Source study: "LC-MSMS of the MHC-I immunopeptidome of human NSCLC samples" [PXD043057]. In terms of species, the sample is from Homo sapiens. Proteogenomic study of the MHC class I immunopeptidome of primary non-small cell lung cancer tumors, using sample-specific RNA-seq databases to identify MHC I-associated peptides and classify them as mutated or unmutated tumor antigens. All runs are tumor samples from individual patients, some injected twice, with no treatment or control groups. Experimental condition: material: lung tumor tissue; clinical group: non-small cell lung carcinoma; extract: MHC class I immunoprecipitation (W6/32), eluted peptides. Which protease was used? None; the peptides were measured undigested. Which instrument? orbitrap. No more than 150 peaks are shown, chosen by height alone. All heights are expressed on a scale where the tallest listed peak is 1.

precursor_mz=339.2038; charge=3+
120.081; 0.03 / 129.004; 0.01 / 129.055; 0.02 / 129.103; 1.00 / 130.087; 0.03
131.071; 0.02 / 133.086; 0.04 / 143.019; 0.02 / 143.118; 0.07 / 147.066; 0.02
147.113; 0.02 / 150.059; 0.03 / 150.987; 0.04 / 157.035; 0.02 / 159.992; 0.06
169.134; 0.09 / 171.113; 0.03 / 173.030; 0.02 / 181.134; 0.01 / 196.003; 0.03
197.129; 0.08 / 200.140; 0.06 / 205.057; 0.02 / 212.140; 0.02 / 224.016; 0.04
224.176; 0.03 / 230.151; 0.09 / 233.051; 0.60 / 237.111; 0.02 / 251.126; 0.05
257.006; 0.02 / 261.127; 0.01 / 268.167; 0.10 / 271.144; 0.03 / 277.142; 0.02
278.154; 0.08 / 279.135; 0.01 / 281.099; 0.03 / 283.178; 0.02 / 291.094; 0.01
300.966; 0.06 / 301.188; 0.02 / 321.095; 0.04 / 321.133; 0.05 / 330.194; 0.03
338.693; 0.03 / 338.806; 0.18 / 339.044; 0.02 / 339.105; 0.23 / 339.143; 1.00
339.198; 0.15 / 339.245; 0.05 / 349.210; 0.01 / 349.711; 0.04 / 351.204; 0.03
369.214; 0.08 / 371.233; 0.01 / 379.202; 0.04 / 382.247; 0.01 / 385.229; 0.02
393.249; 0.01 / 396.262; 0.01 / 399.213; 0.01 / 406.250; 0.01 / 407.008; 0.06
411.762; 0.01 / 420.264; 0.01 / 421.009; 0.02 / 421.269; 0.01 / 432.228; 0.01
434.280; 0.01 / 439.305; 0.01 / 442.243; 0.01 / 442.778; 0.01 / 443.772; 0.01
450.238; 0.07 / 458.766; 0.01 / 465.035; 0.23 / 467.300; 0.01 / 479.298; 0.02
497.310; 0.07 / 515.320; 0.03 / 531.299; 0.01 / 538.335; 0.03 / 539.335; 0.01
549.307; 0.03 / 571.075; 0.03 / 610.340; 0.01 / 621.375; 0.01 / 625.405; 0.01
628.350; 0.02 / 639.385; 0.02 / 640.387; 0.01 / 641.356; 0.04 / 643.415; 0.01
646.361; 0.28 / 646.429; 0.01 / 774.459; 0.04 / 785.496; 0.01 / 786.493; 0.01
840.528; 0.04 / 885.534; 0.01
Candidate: VAAKPVATKM 99%
Elemental formula: C45H82N12O12S; Error: -0.0 ppm; Intensity explained: 12%; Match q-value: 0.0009; Taxon: Homo sapiens
Annotated peaks:
a2	143.118
y1	150.059
b2	171.113
y2-17	261.127
y2	278.154
y3	379.202
y4-18	432.228
a5	439.305
y4	450.238
y9(2+)	458.766
b5	467.300
y5-18	531.299
y5	549.307
y6-18	628.350
y6	646.361
y7	774.459